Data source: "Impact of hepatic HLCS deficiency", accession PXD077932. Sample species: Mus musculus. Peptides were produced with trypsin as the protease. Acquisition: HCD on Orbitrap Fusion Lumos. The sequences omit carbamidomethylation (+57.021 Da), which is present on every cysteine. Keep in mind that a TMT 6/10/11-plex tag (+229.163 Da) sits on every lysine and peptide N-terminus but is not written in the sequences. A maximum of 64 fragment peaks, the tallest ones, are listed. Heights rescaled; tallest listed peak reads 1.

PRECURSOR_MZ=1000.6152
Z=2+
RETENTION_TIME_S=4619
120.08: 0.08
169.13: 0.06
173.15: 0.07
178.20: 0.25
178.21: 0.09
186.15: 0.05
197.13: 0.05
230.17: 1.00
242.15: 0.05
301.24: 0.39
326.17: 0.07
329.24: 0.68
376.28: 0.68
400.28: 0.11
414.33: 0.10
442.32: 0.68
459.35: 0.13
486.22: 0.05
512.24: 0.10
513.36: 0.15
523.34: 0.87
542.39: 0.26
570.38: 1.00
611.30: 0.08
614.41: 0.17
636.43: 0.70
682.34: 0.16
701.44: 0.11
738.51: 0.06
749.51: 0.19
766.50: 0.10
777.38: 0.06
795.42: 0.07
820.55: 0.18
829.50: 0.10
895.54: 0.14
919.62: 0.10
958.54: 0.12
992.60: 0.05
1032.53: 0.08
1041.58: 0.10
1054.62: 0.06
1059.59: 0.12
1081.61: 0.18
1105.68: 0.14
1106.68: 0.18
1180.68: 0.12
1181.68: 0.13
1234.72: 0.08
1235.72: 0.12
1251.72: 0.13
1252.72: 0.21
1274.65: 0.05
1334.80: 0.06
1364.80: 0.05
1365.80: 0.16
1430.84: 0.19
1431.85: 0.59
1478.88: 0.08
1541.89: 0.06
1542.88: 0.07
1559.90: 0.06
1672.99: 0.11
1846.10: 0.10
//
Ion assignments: 230.17 intact tag; 570.38 b3; 523.34 y2; 636.43 y3; 329.24 b1; 376.28 y1; 442.32 b2; 301.24 a1; 542.39 a3; 749.51 y4; 1430.84 y11; 820.55 y5; 1106.68 y8 isotope; 1081.61 b8; 1105.68 y8; 895.54 b6; 1251.72 b10; 1181.68 b9 isotope; 1235.72 y9 isotope; 1180.68 b9; 512.24 int(PVEGE); 766.50 b5; 414.33 a2; 919.62 y6; 1234.72 y9; 611.30 int(PVEGEV); 120.08 Imm-F; 326.17 int(PVE); 738.51 a5; 1541.89 y12-NH3; 169.13 int(PV-CO); 242.15 int(LQ); 1364.80 b11; 197.13 int(PV)
Best candidate: VLQPVEGEVAILFK
Reliability: 99%
Source protein: CD166 antigen (Alcam, Q61490) | Taxon: Mus musculus | Order taken from the database: P4-V5, G7-E8